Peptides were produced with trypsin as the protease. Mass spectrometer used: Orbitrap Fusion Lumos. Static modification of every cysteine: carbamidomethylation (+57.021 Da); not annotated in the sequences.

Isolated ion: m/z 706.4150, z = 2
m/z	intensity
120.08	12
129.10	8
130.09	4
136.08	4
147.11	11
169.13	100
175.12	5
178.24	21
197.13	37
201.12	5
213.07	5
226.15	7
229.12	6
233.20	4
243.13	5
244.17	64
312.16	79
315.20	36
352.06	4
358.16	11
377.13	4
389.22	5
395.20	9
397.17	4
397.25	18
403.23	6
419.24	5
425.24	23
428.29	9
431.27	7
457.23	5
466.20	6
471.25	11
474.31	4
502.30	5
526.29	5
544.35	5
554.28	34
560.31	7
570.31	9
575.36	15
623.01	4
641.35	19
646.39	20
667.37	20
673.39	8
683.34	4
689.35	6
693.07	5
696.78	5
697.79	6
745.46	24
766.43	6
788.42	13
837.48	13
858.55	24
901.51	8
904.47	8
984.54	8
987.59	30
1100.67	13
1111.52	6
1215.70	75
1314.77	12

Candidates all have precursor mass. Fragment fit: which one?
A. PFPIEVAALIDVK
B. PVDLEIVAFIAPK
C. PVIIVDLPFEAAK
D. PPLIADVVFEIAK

B (PVDLEIVAFIAPK). Matched fragment ions of the b and y series: 2 for A, 20 for B, 4 for C and 2 for D.

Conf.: 99%
Peak annotations: Imm-F at 120.08, y1-H2O at 129.10, y1-NH3 at 130.09, y1 at 147.11, a2 at 169.13, b2 at 197.13, internal DL-CO at 201.12, y2-H2O at 226.15, internal DL at 229.12, internal LE at 243.13, y2 at 244.17, b3 at 312.16, y3 at 315.20, internal DLE at 358.16, a4 at 397.25, internal AFIA at 403.23, b4 at 425.24, y4 at 428.29, internal IVAF at 431.27, internal VDLE at 457.23, internal DLEI at 471.25, a5 at 526.29, b5 at 554.28, y5 at 575.36, y6 at 646.39, b6 at 667.37, y7 at 745.46, b7 at 766.43, b8 at 837.48, y8 at 858.55, b9 at 984.54, y9 at 987.59, y10 at 1100.67, y11 at 1215.70, y12 at 1314.77